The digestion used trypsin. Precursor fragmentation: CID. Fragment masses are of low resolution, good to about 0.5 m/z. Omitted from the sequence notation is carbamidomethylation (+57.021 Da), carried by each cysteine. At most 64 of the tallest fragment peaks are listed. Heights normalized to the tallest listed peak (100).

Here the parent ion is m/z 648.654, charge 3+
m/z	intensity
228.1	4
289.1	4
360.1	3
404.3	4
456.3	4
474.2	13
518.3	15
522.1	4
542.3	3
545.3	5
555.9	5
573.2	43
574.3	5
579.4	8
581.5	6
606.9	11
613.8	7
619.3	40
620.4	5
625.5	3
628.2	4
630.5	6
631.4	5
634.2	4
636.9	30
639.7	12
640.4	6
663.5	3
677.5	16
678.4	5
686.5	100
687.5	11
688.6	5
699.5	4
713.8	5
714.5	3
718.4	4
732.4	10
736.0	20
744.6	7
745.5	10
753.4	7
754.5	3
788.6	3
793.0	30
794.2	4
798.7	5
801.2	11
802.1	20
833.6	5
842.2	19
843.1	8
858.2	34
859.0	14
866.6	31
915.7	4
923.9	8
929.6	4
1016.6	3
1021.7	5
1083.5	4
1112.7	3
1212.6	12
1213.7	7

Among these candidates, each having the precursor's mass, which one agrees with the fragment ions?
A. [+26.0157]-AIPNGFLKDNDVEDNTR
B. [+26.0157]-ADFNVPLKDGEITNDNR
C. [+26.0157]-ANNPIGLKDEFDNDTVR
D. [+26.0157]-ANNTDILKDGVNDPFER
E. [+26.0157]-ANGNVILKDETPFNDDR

B ([+26.0157]-ADFNVPLKDGEITNDNR).

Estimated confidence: very likely
Fragment annotation: 289.1 -> y(2), 404.3 -> y(3), 518.3 -> y(4), 619.3 -> y(5), 732.4 -> y(6), 581.5 -> y(10)^2+, 686.5 -> y(12)^2+, 736.0 -> y(13)^2+, 793.0 -> y(14)^2+, 866.6 -> y(15)^2+, 360.1 -> b(3), 474.2 -> b(4), 573.2 -> b(5), 1083.5 -> b(10), 542.3 -> b(10)^2+, 1212.6 -> b(11), 606.9 -> b(11)^2+, 663.5 -> b(12)^2+, 713.8 -> b(13)^2+, 677.5 -> y(12)-H2O^2+, 545.3 -> a(5), 574.3 -> b(5) iso1, 620.4 -> y(5) iso1, 1213.7 -> b(11) iso1